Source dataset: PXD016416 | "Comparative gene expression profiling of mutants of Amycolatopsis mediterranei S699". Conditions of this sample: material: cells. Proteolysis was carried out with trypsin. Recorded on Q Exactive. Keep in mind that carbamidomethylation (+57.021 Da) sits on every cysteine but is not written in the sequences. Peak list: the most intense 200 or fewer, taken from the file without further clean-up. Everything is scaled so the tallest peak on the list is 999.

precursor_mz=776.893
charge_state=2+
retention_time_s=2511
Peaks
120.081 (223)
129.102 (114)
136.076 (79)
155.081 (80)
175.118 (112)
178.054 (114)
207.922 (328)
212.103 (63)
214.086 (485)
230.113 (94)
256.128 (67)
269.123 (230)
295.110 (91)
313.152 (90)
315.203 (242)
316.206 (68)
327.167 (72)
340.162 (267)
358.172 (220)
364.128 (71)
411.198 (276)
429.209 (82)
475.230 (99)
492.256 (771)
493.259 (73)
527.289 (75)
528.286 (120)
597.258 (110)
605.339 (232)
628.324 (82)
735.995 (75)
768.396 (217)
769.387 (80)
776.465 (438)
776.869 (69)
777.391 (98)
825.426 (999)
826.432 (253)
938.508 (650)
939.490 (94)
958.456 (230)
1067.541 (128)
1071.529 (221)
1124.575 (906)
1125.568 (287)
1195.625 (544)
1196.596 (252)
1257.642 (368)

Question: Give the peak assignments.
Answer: 175.12 y1, 492.26 y4, 605.34 y5, 768.40 y6, 825.43 y7, 938.51 y8, 1067.54 y9, 1124.58 y10, 1195.63 y11, 230.11 b3, 358.17 b5, 429.21 b6, 475.23 y4-NH3, 212.10 b3-H2O, 269.12 b4-H2O, 340.16 b5-H2O, 411.20 b6-H2O, 597.26 b8-H2O, 136.08 imm Y, 493.26 y4 13C, 826.43 y7 13C, 1125.57 y10 13C

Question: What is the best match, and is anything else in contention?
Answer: GATGAAGEIGYLPYGR, 99%

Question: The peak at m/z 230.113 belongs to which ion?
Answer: The ion at m/z 230.113 is b3, corresponding to the first 3 residues (GAT), charge 1+.

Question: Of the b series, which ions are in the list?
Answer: b3, b5 and b6.

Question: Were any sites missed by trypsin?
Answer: None.

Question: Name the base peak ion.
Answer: The ion y7 gives the peak at m/z 825.426; it corresponds to the last 7 residues (GYLPYGR), charge 1+.